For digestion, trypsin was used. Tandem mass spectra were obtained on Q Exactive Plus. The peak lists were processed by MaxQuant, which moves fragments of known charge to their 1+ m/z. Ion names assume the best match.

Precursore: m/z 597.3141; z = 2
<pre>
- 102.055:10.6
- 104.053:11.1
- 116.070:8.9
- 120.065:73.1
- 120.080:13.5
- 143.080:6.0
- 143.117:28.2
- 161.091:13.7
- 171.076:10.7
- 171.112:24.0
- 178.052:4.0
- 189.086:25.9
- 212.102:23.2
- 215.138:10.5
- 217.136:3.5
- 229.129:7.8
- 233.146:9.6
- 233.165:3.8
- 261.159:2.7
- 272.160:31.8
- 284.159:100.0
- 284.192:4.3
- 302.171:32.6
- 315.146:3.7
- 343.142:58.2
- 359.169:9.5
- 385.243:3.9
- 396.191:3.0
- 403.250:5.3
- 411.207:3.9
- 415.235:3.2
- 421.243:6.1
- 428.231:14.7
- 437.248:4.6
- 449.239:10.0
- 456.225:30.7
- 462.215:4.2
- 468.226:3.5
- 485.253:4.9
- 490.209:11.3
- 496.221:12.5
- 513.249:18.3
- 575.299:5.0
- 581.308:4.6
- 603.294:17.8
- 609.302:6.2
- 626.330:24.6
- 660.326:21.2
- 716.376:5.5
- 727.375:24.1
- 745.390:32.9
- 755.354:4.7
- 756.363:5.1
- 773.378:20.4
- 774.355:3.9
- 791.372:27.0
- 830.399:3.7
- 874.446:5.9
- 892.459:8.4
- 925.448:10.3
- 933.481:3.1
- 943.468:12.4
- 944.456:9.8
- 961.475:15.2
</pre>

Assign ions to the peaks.
| m/z | ion |
|---|---|
| 120.065 | y1 |
| 233.146 | y2 |
| 403.250 | y4 |
| 745.390 | y7 |
| 892.459 | y8 |
| 189.086 | b2 |
| 302.171 | b3 |
| 449.239 | b4 |
| 660.326 | b6 |
| 791.372 | b7 |
| 961.475 | b9 |
| 102.055 | y1-H2O |
| 215.138 | y2-H2O |
| 272.160 | y3-H2O |
| 385.243 | y4-H2O |
| 727.375 | y7-H2O |
| 874.446 | y8-H2O |
| 171.076 | b2-H2O |
| 284.159 | b3-H2O |
| 774.355 | b7-NH3 |
| 943.468 | b9-H2O |
| 944.456 | b9-NH3 |
| 161.091 | a2 |
| 421.243 | a4 |
| 933.481 | a9 |
| 143.117 | int. IG-CO |
| 171.112 | int. IG |
| 212.102 | int. PN |
| 233.165 | int. IF-CO |
| 261.159 | int. IF |
| 343.142 | int. PNM |
| 359.169 | int. FPN |
| 415.235 | int. MIGL |
| 456.225 | int. PNMI |
| 490.209 | int. FPNM |
| 513.249 | int. PNMIG |
| 626.330 | int. PNMIGL |
| 104.053 | imm. M |
| 120.080 | imm. F |

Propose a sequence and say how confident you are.
STIFPNMIGLT
Estimated confidence: near certain, 99%

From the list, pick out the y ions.
y1, y2, y4, y7 and y8.

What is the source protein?
Small ribosomal subunit protein uS19 (rpsS, P0A7U5), residues 38 to 48.

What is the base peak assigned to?
m/z 284.159, ion b3-H2O, the first 3 residues (STI), charge 1+ after loss of water.